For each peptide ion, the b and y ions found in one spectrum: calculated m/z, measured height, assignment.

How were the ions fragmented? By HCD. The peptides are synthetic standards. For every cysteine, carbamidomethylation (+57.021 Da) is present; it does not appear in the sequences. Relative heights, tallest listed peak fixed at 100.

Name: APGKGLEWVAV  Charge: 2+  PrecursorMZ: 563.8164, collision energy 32
839.44  100 "b8"
189.12  86 "y2"
938.51  48 "b9"
118.09  39 "y1"
653.36  32 "b7"
420.22  29 "b8²⁺"
469.76  21 "b9²⁺"
1009.55  18 "b10"
226.12  13 "b3"
524.32  10 "b6"
505.28  9 "b10²⁺"
354.21  8 "b4"
169.10  8 "b2"

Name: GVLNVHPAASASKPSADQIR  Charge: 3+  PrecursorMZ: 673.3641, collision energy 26
786.41  100 "y7"
699.87  71 "y14²⁺"
768.40  64 "y15²⁺"
874.96  33 "y17²⁺"
393.71  30 "y7²⁺"
1104.58  25 "b12"
620.35  21 "b6"
817.93  17 "y16²⁺"
931.50  17 "y18²⁺"
1017.55  11 "b11"
157.10  9 "b2"
270.18  9 "b3"
483.29  8 "b5"
384.22  8 "b4"
689.36  8 "y6"
416.26  7 "y3"
359.21  7 "b7²⁺"
801.92  6 "b17²⁺"
616.84  6 "b13²⁺"
175.12  6 "y1"
1232.67  6 "b13"
457.76  5 "y8²⁺"
552.79  5 "b12²⁺"
651.34  4 "y13²⁺"
602.33  4 "y5"
1001.54  4 "y9"
859.48  3 "b9"
288.20  2 "y2"
914.51  2 "y8"
922.49  2 "b19²⁺"
1398.73  2 "y14"

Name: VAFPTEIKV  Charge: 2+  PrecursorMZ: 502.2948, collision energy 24
686.41  100 "y6"
417.24  95 "y7²⁺"
833.48  63 "y7"
171.11  36 "b2"
904.51  26 "y8"
318.18  20 "b3"
343.71  19 "y6²⁺"
246.18  6 "y2"
589.36  5 "y5"
758.41  5 "b7"
359.27  4 "y3"
118.09  3 "y1"
645.32  3 "b6"
488.31  1 "y4"
452.76  1 "y8²⁺"
443.76  1 "b8²⁺"

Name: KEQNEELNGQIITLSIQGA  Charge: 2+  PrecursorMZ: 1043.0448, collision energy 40
758.33  100 "b6"
1170.54  84 "b10"
871.42  82 "b7"
521.74  60 "b9²⁺"
275.14  50 "y3"
985.46  44 "b8"
629.29  44 "b5"
386.20  38 "b3"
1283.62  28 "b11"
147.08  28 "y2"
500.25  24 "b4"
642.31  21 "b11²⁺"
258.14  17 "b2"

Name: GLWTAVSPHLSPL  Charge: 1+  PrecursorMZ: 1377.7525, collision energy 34
663.38  100 "y6"
229.15  51 "y2"
949.49  50 "b9"
566.33  49 "y5"
458.24  40 "b4"
529.28  39 "b5"
750.41  27 "y7"
1062.57  26 "b10"
715.38  23 "b7"
628.35  20 "b6"
357.19  19 "b3"

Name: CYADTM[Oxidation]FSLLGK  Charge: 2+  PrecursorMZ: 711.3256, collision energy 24
1098.55  100 "y10"
324.10  63 "b2"
1027.51  43 "y9"
204.13  40 "y2"
395.14  37 "b3"
912.49  24 "y8"
317.22  17 "y3"
664.40  14 "y6"
517.33  12 "y5"
510.17  12 "b4"
811.44  12 "y7"
147.11  11 "y1"
1218.52  7 "b10"
631.31  7 "y11²⁺"
1105.43  5 "b9"
1261.61  5 "y11"
430.30  4 "y4"
905.32  3 "b7"
611.21  2 "b5"
992.35  2 "b8"

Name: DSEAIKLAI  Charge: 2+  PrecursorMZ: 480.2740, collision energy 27
628.44  100 "y6"
132.10  97 "y1"
444.32  76 "y4"
557.40  73 "y5"
203.07  63 "b2"
403.15  58 "b4"
828.45  43 "b8"
332.11  39 "b3"
203.14  38 "y2"
757.48  27 "y7"
516.23  27 "b5"
757.41  24 "b7"
644.33  9 "b6"
316.22  9 "y3"
422.76  4 "y8²⁺"
379.24  3 "y7²⁺"
322.67  2 "b6²⁺"